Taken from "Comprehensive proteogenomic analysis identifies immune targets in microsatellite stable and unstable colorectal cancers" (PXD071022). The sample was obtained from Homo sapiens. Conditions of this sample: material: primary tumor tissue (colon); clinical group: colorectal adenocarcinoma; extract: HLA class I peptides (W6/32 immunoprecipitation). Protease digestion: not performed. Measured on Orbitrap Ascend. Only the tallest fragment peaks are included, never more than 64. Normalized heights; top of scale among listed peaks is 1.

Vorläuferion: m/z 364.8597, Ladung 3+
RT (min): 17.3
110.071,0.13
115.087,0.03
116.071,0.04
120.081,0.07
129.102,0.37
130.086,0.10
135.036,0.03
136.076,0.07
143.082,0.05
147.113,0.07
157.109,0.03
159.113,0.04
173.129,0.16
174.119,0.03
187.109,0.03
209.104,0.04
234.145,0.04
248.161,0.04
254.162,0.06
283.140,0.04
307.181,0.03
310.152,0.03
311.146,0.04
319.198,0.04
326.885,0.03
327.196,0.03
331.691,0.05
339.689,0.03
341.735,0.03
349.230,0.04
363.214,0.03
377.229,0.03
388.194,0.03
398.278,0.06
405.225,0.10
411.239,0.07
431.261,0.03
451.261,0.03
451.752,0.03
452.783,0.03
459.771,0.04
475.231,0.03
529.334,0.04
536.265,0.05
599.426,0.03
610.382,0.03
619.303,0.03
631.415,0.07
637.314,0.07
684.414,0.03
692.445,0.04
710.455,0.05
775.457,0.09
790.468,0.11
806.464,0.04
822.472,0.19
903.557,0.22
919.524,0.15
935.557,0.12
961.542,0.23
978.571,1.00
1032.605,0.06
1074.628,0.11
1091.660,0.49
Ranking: {"RTFMTHATK": "99%"}
PTMs: none
Share of listed intensity explained: 21%
Protein: Cleavage and polyadenylation specificity factor subunit 3 (CPSF3, Q9UKF6)
Protein positions: 92-100
Neutral mass: 1091.557 Da
Fragment assignments: immonium H = 110.071, y2-NH3²⁺ = 116.071, immonium F = 120.081, y1-H2O = 129.102, y1-NH3 = 130.086, y1 = 147.113, y2 = 248.161, b5-H2O²⁺ = 310.152, y3 = 319.198, a3 = 377.229, b3 = 405.225, b4 = 536.265, b5-H2O = 619.303, b5 = 637.314